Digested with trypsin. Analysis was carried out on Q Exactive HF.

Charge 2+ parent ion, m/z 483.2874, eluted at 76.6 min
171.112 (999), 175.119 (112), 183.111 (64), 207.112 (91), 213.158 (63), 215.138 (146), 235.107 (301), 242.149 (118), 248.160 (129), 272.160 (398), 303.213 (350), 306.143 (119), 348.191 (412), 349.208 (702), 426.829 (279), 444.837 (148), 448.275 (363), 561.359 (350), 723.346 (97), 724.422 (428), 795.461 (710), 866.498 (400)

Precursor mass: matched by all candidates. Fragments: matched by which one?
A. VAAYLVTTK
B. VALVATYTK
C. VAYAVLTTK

A, namely VAAYLVTTK. Matching the b and y ions to the spectrum gives 9 for A, 4 for B and 6 for C.

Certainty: 99%
Peaks accounted for: b2 at 171.112, int AY-CO at 207.112, int LV at 213.158, int AY at 235.107, b3 at 242.149, y2 at 248.160, int AAY at 306.143, int AYL at 348.191, y3 at 349.208, y4 at 448.275, y5 at 561.359, y6 at 724.422, y7 at 795.461, y8 at 866.498